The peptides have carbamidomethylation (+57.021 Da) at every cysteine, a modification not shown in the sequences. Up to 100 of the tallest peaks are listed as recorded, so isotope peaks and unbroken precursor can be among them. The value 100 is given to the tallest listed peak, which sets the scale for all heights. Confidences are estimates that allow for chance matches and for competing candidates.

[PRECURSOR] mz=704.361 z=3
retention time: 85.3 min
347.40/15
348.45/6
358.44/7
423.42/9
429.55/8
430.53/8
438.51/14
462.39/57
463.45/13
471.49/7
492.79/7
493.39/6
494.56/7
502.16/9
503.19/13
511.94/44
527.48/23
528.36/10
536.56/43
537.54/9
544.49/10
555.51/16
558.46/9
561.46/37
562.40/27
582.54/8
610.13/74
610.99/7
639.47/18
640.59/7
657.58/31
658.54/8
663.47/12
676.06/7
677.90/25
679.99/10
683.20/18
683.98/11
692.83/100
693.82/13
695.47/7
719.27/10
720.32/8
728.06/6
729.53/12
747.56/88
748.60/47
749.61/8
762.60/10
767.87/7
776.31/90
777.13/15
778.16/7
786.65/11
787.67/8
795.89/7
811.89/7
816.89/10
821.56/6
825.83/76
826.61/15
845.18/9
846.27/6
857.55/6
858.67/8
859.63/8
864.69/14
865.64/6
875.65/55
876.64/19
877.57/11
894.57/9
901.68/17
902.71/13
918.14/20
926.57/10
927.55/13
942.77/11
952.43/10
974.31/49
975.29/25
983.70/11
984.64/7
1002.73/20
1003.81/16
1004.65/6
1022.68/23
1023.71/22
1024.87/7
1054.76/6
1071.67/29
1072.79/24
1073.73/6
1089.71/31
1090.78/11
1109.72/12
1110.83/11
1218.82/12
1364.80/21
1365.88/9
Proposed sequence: PIFLSVEDTSFQWVDSLK (prob. 0.99)
Elemental formula: C99H147N21O30 | Theoretical neutral mass: 2110.0623 Da | Bond coverage: 14 of 17 | Neutral mass: 2110.061 Da | Order not fixed by the main ion series: P1-F3, L17-K18
Fragment annotation: 347.40 y(3) | 358.44 b(3) | 438.51 y(7)++ | 462.39 y(4) | 463.45 y(4) iso1 | 471.49 b(4) | 502.16 b(9)++ | 511.94 y(8)++ | 536.56 b(10)-H2O++ | 555.51 y(9)++ | 558.46 b(5) | 561.46 y(5) | 610.13 b(11)-H2O++ | 639.47 b(6)-H2O | 640.59 b(6)-H2O iso1 | 657.58 b(6) | 658.54 b(6) iso1 | 663.47 y(11)++ | 683.20 b(12)++ | 728.06 y(12)++ | 729.53 y(6)-H2O | 747.56 y(6) | 748.60 y(6) iso1 | 776.31 b(13)++ | 786.65 b(7) | 825.83 b(14)++ | 857.55 y(7)-H2O | 875.65 y(7) | 876.64 y(7) iso1 | 901.68 b(8) | 926.57 b(16)++ | 974.31 b(17)-H2O++ | 1002.73 b(9) | 1022.68 y(8) | 1071.67 b(10)-H2O | 1072.79 b(10)-H2O iso1 | 1089.71 b(10) | 1090.78 b(10) iso1 | 1109.72 y(9) | 1364.80 b(12) | 1365.88 b(12) iso1

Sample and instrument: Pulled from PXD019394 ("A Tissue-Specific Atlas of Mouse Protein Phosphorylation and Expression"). Organism of origin: Mus musculus. Sample details: run type: fraction series; material: brain; extract: whole proteome, in-gel tryptic digest; fraction: 2. Proteolytic enzyme: trypsin. Fragmentation was carried out by CID, with LTQ Orbitrap as the instrument. Fragment tolerance: 0.5 m/z.